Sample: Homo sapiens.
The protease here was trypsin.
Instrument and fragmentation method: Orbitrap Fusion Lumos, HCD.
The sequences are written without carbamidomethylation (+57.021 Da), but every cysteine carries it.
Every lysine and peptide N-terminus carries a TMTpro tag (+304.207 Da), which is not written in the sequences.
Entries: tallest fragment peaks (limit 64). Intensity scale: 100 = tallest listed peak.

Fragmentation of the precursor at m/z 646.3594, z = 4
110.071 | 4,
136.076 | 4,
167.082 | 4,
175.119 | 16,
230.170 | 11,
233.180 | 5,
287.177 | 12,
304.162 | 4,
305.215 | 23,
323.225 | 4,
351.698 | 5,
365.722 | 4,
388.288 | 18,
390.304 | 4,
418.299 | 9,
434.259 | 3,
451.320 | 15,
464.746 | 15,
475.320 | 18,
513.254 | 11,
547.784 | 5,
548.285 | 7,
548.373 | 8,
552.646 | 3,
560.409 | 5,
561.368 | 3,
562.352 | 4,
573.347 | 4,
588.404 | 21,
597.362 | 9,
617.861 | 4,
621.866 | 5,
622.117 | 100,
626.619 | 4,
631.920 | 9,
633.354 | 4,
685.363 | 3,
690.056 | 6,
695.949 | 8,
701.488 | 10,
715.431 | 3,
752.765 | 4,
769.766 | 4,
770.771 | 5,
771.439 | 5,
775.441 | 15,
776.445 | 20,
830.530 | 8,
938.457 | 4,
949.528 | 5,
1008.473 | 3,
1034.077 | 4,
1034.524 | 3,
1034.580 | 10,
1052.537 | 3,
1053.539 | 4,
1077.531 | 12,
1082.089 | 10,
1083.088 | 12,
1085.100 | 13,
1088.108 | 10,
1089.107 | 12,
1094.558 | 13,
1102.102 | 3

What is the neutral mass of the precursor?
That works out to 2581.408 Da: (m/z − 1.00728) × 4.

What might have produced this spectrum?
{"LGILEKQPS[Phospho]PEEIRER": "firm"}

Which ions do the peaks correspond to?
y1 (175.12) | y4++ (287.18) | y2 (304.16) | tag ion (305.22) | y5++ (351.70) | a1 (390.30) | b1 (418.30) | y7++ (464.75) | b2 (475.32) | y9-H3PO4++ (547.78) | a3 (560.41) | y4 (573.35) | b3 (588.40) | precursor-H3PO4++++ (621.87) | b6++ (631.92) | y5-NH3 (685.36) | b7++ (695.95) | b4 (701.49) | b5 (830.53) | y15-H3PO4++ (1034.08) | y15-H3PO4++ iso1 (1034.58) | y9-H3PO4 (1094.56)